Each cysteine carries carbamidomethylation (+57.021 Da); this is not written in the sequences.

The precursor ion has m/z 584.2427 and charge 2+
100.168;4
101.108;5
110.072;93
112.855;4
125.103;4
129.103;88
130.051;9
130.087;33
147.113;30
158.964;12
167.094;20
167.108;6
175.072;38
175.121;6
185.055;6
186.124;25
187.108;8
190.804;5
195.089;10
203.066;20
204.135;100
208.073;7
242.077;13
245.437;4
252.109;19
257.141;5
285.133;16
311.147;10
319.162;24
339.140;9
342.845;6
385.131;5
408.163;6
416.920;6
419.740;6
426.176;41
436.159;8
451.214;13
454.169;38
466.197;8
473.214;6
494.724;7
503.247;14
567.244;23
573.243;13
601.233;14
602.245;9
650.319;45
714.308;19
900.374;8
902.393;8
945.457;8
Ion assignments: y2+ (204.135), immonium H (110.072), y1-H2O+ (129.103), y6-CH4SO+ (650.319), a5+ (426.176), a2+ (175.072), b5+ (454.169), y1-NH3+ (130.087), y1+ (147.113), y2-H2O+ (186.124), y3+ (319.162), y5+ (567.244), internal-GH-CO (167.094), b2+ (203.066), internal-GGH (252.109), y6+ (714.308), internal-HF (285.133), b6+ (601.233), y5-CH4SO+ (503.247), b3-H2O+ (242.077), a6+ (573.243), internal-GH (195.089), internal-SGGH (339.140), y4+ (466.197), y2-NH3+ (187.108), b5-H2O+ (436.159), b2-H2O+ (185.055), internal-HF-CO (257.141), immonium K (101.108)
Rank 1: DSGGHFTM(+15.99)DGK
Est. probability: 0.99
Not ruled out: none found
Modifications: oxidation on M8; Molecular formula: C47H70N14O19S; Calculated monoisotopic mass: 1166.4662 Da; Precursor error: +3.9 ppm; Cleavages seen: 7 of 10; Protein: Major surface protein (HMPREF9195_00983, A0AA87NTL4); Protein positions: 101-111; Order not shown by the fragments: D1-S2, G3-H5

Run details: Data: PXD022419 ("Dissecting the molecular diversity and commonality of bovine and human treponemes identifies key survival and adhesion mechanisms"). Proteins were digested with trypsin. Instrument used: Q Exactive.